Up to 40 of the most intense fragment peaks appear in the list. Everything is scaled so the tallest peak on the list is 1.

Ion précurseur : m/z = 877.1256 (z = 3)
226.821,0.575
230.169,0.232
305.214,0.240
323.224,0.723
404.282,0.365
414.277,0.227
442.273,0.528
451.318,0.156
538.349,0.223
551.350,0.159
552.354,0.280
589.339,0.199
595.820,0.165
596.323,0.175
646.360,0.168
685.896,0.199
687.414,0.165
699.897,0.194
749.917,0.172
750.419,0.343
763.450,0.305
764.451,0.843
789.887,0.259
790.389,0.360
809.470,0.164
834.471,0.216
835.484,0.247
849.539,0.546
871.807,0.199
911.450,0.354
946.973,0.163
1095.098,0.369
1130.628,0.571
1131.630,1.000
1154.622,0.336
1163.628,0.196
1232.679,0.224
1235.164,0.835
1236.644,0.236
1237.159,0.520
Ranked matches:
- [+304.2071]-LLGRDSEDAMADLEAAESK[+304.2071] (90%)
Calculated mass: 2628.3562 Da
Mass error: -0.5 ppm
Cleavages seen: 5 of 18
Protein: Type 2 DNA topoisomerase 6 subunit B (top6B, Q6MJB6)
Position in protein: 512-530
Taxon: Bdellovibrio bacteriovorus
Order not fixed by the main ion series: L1-D8, A9-D12, L13-E14, A15-E17
Peak annotations: 790.389 b12^2 13C, 789.887 b12^2, 305.214 cleaved tag, 538.349 y2, 596.323 b8^2 13C, 595.820 b8^2, 809.470 y5, 451.318 y1

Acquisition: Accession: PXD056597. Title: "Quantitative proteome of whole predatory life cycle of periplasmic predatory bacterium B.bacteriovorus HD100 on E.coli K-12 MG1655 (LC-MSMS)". The sample material stems from Bdellovibrio bacteriovorus HD100. Peptides were produced with trypsin as the protease. Recorded on Orbitrap Fusion Lumos.